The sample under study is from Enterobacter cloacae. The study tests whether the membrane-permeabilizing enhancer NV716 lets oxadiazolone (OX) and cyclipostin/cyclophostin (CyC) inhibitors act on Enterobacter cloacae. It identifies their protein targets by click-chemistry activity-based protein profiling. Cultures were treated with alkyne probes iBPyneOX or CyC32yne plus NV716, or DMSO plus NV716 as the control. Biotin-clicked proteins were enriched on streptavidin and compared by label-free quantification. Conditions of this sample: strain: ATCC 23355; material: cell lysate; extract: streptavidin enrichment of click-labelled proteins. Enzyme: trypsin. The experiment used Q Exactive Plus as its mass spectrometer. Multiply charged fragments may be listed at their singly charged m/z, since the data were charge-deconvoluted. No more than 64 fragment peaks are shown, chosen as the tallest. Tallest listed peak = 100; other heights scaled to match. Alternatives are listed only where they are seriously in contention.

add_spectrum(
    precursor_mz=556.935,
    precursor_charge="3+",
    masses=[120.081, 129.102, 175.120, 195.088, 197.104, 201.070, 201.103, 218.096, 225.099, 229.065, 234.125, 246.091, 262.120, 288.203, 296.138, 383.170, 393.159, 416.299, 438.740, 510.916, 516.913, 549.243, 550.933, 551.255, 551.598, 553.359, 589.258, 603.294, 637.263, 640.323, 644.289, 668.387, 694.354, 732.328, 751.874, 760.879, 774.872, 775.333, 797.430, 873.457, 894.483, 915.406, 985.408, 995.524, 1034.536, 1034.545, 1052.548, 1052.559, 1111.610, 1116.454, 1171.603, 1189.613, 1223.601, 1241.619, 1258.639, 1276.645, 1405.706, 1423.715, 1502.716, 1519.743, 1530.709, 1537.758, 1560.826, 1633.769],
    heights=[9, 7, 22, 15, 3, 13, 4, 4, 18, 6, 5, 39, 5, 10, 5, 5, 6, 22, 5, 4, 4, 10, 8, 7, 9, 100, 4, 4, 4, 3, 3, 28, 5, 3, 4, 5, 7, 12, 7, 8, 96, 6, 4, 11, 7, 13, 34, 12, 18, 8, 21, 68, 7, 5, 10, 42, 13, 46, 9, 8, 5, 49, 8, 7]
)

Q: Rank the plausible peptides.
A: MNFSHGTPEDHKLR 99%

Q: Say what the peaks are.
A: {"120.081": "imm F", "175.120": "y1", "195.088": "int. HG", "197.104": "int. SH-CO", "218.096": "a2", "225.099": "int. SH", "229.065": "b2-NH3", "234.125": "int. NF-CO", "246.091": "b2", "262.120": "int. NF", "288.203": "y2", "296.138": "int. HGT", "383.170": "int. SHGT", "393.159": "b3", "416.299": "y3", "438.740": "y7-H2O++", "550.933": "parent-H2O+++", "553.359": "y4", "668.387": "y5", "797.430": "y6", "894.483": "y7", "995.524": "y8", "1034.536": "y9-H2O", "1052.548": "y9", "1116.454": "b10", "1171.603": "y10-H2O", "1189.613": "y10", "1258.639": "y11-H2O", "1276.645": "y11", "1405.706": "y12-H2O", "1423.715": "y12", "1519.743": "y13-H2O", "1537.758": "y13"}

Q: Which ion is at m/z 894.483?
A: m/z 894.483 = y7; the last 7 residues (PEDHKLR), charge 1+.

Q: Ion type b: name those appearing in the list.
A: b2, b3 and b10.

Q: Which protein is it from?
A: Pyruvate kinase (pykA, A0A144H090), residues 37 to 50; number of other genes with the same peptide: 2.